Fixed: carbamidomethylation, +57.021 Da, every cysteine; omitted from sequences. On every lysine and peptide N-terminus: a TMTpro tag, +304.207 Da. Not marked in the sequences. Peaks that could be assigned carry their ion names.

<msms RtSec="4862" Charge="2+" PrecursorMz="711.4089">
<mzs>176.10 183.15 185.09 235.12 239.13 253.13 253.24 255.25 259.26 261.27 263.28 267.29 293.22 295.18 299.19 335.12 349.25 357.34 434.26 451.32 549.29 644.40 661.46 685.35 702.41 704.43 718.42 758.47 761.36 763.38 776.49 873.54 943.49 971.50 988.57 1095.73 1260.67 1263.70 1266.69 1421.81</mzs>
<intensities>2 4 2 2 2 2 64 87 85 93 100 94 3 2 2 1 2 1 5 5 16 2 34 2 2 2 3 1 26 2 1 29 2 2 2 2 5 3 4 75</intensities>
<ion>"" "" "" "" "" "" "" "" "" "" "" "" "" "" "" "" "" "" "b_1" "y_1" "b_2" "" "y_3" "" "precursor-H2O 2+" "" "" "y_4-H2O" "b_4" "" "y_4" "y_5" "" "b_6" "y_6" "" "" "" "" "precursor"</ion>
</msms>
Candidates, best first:
#1 EDPDPLK (confidence 0.99)
PTMs: only the fixed ones; Calculated monoisotopic mass: 1420.8059 Da; Precursor error: -1.9 ppm; Bonds covered: 5 of 6; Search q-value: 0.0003; Taxon: Cricetulus griseus; Neutral mass: 1420.803 Da; Order not shown by the fragments: P5-L6

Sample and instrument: The material is from Cricetulus griseus. Sample conditions: run type: fraction series; strain: CHO-K1 GS; material: cells; extract: tryptic peptides, high pH reversed-phase fraction; fraction: fraction 1. The proteins underwent trypsin digestion. The instrument used was timsTOF Pro.